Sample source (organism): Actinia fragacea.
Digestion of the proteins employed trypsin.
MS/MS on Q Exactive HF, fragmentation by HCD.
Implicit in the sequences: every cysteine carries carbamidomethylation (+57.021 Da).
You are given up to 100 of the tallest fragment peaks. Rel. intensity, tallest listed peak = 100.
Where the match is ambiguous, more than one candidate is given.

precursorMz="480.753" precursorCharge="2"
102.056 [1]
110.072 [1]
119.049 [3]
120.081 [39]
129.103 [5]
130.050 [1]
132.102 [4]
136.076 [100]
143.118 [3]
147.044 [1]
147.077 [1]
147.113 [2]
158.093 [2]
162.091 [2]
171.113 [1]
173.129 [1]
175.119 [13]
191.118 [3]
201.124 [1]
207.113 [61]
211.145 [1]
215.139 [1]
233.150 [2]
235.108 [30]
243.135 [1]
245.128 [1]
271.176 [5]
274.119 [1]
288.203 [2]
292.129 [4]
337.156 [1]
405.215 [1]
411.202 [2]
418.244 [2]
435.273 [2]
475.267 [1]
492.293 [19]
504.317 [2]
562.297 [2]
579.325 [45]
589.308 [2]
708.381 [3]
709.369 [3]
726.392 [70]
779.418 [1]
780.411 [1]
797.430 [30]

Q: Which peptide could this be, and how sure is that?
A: YAFSGFLR [99%]

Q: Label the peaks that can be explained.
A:
175.119  y1 +R
288.203  y2 +L
435.273  y3 +F
492.293  y4 +G
579.325  y5 +S
726.392  y6 +F
797.430  y7 +A
235.108  b2 +YA
158.093  y1-NH3
271.176  y2-NH3
418.244  y3-NH3
475.267  y4-NH3
562.297  y5-NH3
708.381  y6-H2O
709.369  y6-NH3
779.418  y7-H2O
780.411  y7-NH3
207.113  a2
274.119  FSG-H2O internal
292.129  FSG internal
405.215  SGFL internal
120.081  F immonium
136.076  Y immonium

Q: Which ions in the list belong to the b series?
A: b2.

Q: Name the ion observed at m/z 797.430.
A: The ion y7 gives the peak at m/z 797.430; it corresponds to the last 7 residues (AFSGFLR), charge 1+.

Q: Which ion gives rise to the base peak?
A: That's Y immonium at m/z 136.076, in other words the immonium ion of tyrosine.